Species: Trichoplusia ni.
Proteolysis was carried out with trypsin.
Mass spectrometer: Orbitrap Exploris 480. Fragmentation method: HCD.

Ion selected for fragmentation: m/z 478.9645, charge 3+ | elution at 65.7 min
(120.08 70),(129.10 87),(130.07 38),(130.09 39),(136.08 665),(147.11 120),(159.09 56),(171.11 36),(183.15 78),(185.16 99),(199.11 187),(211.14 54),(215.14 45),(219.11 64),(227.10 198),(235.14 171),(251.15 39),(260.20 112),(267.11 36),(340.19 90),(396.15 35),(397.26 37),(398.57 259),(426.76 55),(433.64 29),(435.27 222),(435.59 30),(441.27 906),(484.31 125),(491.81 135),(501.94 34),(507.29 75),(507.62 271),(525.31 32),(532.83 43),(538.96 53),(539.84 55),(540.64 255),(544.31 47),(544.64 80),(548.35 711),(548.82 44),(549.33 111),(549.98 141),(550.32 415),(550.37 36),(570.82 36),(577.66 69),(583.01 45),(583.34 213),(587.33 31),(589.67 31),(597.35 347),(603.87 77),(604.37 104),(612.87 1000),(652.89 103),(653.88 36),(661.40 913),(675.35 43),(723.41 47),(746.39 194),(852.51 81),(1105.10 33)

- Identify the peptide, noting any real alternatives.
  * LPEIIPRIAREK: 99%

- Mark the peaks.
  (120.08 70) [n/a],(129.10 87) [y1-18],(130.07 38) [n/a],(130.09 39) [y1-17],(136.08 665) [n/a],(147.11 120) [y1],(159.09 56) [n/a],(171.11 36) [n/a],(183.15 78) [a2],(185.16 99) [n/a],(199.11 187) [n/a],(211.14 54) [b2],(215.14 45) [n/a],(219.11 64) [n/a],(227.10 198) [n/a],(235.14 171) [n/a],(251.15 39) [n/a],(260.20 112) [n/a],(267.11 36) [n/a],(340.19 90) [b3],(396.15 35) [n/a],(397.26 37) [n/a],(398.57 259) [n/a],(426.76 55) [y7-17^2+],(433.64 29) [n/a],(435.27 222) [y7^2+],(435.59 30) [n/a],(441.27 906) [y11^3+],(484.31 125) [n/a],(491.81 135) [y8^2+],(501.94 34) [n/a],(507.29 75) [n/a],(507.62 271) [n/a],(525.31 32) [n/a],(532.83 43) [n/a],(538.96 53) [n/a],(539.84 55) [y9-17^2+],(540.64 255) [n/a],(544.31 47) [n/a],(544.64 80) [n/a],(548.35 711) [y9^2+],(548.82 44) [n/a],(549.33 111) [n/a],(549.98 141) [n/a],(550.32 415) [n/a],(550.37 36) [n/a],(570.82 36) [n/a],(577.66 69) [n/a],(583.01 45) [n/a],(583.34 213) [n/a],(587.33 31) [n/a],(589.67 31) [n/a],(597.35 347) [n/a],(603.87 77) [y10-18^2+],(604.37 104) [y10-18^2+ iso1],(612.87 1000) [y10^2+],(652.89 103) [y11-17^2+],(653.88 36) [n/a],(661.40 913) [y11^2+],(675.35 43) [n/a],(723.41 47) [n/a],(746.39 194) [n/a],(852.51 81) [y7-17],(1105.10 33) [n/a]